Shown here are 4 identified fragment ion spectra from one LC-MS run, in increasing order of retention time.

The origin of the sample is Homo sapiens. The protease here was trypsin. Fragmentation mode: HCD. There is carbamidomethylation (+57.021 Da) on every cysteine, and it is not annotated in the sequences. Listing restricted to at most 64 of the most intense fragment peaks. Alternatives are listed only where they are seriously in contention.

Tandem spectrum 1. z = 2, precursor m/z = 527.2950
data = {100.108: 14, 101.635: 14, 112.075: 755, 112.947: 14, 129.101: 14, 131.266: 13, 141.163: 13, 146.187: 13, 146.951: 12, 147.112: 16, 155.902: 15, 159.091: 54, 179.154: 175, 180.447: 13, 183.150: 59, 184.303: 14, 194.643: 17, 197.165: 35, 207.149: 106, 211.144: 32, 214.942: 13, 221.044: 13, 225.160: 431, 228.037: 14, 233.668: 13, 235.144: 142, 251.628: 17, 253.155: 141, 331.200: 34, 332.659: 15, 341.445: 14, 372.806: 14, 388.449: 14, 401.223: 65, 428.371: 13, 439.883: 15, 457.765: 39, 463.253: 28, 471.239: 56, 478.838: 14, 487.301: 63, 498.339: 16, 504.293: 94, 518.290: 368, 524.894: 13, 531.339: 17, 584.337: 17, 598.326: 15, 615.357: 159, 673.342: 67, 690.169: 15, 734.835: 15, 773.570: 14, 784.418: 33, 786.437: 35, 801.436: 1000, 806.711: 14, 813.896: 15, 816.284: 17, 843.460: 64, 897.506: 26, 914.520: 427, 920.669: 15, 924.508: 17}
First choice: (ac)-PIWQRPSK
Posterior probability: 99%
Fragment annotation: 147.112 (y1), 331.200 (y3), 487.301 (y4), 615.357 (y5), 801.436 (y6), 401.223 (y6²⁺), 914.520 (y7), 457.765 (y7²⁺), 253.155 (b2), 129.101 (y1-H2O), 598.326 (y5-NH3), 784.418 (y6-NH3), 235.144 (b2-H2O), 112.075 (a1), 225.160 (a2), 518.290 (p-H2O²⁺), 159.091 (W immonium)

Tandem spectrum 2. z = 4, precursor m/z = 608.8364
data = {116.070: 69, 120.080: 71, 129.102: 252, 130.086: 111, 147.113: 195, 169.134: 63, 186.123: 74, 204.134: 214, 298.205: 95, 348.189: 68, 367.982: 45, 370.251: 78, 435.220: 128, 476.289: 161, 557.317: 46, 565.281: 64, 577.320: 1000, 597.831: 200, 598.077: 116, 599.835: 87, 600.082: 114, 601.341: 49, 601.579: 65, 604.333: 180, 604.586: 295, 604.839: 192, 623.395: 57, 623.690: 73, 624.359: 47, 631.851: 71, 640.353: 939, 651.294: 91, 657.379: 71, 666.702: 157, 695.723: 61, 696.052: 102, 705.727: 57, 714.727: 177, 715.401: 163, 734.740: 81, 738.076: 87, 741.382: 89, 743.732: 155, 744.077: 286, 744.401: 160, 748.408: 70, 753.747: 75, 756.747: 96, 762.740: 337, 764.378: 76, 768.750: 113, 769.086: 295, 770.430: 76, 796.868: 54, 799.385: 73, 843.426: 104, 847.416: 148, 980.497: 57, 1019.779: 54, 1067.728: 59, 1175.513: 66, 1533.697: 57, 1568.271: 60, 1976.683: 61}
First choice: TLRRLVPDSDVRFLLSESGSGK
Posterior probability: 99%
Fragment annotation: 147.113 (y1), 204.134 (y2), 348.189 (y4), 435.220 (y5), 651.294 (y7), 764.378 (y8), 640.353 (y12²⁺), 741.382 (y14²⁺), 847.416 (y16²⁺), 565.281 (y16³⁺), 186.123 (b3²⁺), 370.251 (b6²⁺), 476.289 (b8²⁺), 577.320 (b10²⁺), 623.690 (b16³⁺), 666.702 (b17³⁺), 695.723 (b18³⁺), 714.727 (b19³⁺), 743.732 (b20³⁺), 762.740 (b21³⁺), 129.102 (y1-H2O), 130.086 (y1-NH3), 623.395 (b5-NH3), 604.333 (p-H2O⁴⁺), 604.586 (p-NH3⁴⁺), 120.080 (F immonium), 604.839 (p-NH3⁴⁺ M+1), 696.052 (b18³⁺ M+1)

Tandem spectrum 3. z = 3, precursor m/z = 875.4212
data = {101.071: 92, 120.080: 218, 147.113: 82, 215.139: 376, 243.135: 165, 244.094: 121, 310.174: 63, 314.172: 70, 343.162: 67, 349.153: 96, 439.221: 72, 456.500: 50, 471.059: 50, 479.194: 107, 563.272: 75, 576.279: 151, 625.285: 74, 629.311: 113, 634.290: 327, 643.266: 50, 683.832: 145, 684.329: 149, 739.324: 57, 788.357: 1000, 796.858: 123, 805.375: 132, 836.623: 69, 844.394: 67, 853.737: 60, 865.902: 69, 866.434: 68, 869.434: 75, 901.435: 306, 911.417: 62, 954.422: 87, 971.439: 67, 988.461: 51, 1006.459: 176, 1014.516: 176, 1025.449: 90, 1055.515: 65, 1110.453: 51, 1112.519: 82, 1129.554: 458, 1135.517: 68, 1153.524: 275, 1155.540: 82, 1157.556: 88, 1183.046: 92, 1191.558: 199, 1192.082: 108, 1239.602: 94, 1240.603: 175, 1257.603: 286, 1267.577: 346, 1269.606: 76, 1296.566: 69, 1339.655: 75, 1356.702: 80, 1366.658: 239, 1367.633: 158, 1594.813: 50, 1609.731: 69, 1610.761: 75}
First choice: ELATCRSTSFNVQDLLPDHEYK isolated at M+1
Posterior probability: 90%
Fragment annotation: 147.113 (y1), 310.174 (y2), 439.221 (y3), 576.279 (y4), 788.357 (y6), 901.435 (y7), 1014.516 (y8), 1129.554 (y9), 1257.603 (y10), 629.311 (y10²⁺), 1356.702 (y11), 1155.540 (y19²⁺), 243.135 (b2), 314.172 (b3), 1006.459 (b9), 1153.524 (b10), 1267.577 (b11), 634.290 (b11²⁺), 1366.658 (b12), 683.832 (b12²⁺), 1609.731 (b14), 805.375 (b14²⁺), 1157.556 (b20²⁺), 1112.519 (y9-NH3), 1239.602 (y10-H2O), 1240.603 (y10-NH3), 1339.655 (y11-NH3), 844.394 (y14-NH3²⁺), 988.461 (b9-H2O), 1135.517 (b10-H2O), 625.285 (b11-H2O²⁺), 796.858 (b14-NH3²⁺), 215.139 (a2), 244.094 (int QD), 343.162 (int VQD), 349.153 (int SFN), 101.071 (Q immonium), 120.080 (F immonium), 684.329 (b12²⁺ M+1)

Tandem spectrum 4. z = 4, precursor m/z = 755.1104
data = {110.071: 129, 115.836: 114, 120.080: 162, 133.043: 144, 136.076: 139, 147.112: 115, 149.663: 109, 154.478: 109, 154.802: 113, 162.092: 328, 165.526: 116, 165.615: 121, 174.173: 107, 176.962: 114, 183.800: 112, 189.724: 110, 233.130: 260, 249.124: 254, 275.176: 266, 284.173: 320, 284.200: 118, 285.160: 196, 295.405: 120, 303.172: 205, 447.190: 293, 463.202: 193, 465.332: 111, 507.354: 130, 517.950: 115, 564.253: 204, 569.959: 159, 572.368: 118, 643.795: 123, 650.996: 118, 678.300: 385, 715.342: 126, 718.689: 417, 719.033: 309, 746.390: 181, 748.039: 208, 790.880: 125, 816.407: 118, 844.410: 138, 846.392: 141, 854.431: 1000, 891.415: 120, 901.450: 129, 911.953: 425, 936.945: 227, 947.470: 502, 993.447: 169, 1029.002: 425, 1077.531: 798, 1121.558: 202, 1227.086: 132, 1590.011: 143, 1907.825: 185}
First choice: (ac)-FLCTGGVSPYADPNTCRGDSGGPLIVHK
Posterior probability: 90%
Fragment annotation: 147.112 (y1), 284.173 (y2), 854.431 (y16²⁺), 569.959 (y16³⁺), 911.953 (y17²⁺), 947.470 (y18²⁺), 1029.002 (y19²⁺), 1077.531 (y20²⁺), 718.689 (y20³⁺), 303.172 (b2), 463.202 (b3), 564.253 (b4), 678.300 (b6), 285.160 (b2-H2O), 846.392 (b8-H2O), 162.092 (a1), 275.176 (a2), 447.190 (int PYAD), 110.071 (H immonium), 120.080 (F immonium), 133.043 (C(cam) immonium), 136.076 (Y immonium)